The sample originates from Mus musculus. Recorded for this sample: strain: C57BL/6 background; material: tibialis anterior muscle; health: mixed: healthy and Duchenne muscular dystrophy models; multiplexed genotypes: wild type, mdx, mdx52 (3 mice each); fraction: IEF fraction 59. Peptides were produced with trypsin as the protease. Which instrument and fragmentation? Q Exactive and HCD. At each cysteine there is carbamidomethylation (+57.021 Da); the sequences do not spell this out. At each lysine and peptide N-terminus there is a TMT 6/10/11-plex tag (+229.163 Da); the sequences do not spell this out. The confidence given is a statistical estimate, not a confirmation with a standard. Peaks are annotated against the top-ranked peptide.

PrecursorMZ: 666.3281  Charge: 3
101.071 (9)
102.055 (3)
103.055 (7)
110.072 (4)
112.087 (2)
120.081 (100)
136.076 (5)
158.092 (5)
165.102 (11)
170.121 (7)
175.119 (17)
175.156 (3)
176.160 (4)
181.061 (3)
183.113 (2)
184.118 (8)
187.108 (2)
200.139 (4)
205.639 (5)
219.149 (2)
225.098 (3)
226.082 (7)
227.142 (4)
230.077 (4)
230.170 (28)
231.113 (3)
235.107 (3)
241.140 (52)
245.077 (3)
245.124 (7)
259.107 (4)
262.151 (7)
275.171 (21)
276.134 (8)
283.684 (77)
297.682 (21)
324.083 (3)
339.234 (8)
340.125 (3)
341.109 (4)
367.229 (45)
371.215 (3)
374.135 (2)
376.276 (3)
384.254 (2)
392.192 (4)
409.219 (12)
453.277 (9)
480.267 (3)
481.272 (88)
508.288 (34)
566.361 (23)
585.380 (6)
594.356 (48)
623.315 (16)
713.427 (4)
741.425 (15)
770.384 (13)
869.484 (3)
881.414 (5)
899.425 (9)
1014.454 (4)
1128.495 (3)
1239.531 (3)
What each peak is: 175.12 is y1, 262.15 is y2, 409.22 is y3, 508.29 is y4, 623.32 is y5, 770.38 is y6, 899.43 is y7, 1014.45 is y8, 1128.50 is y9, 367.23 is b1, 184.12 is b1^2, 481.27 is b2, 241.14 is b2^2, 594.36 is b3, 297.68 is b3^2, 741.43 is b4, 371.22 is b4^2, 869.48 is b5, 158.09 is y1-NH3, 245.12 is y2-NH3, 392.19 is y3-NH3, 881.41 is y7-H2O, 1239.53 is y10-NH3, 339.23 is a1, 453.28 is a2, 566.36 is a3, 713.43 is a4, 230.08 is internal ND, 235.11 is internal FS, 245.08 is internal DE, 276.13 is internal FQ, 101.07 is imm(Q), 102.06 is imm(E), 110.07 is imm(H), 112.09 is imm(R-NH3), 120.08 is imm(F), 230.17 is cleaved tag
Assignment: HNIFQNDEFDVFSR, probability 99%
Modifications: only the fixed ones
Calculated mass: 1995.9642 Da
Intensity explained: 76%
Order not shown by the fragments: none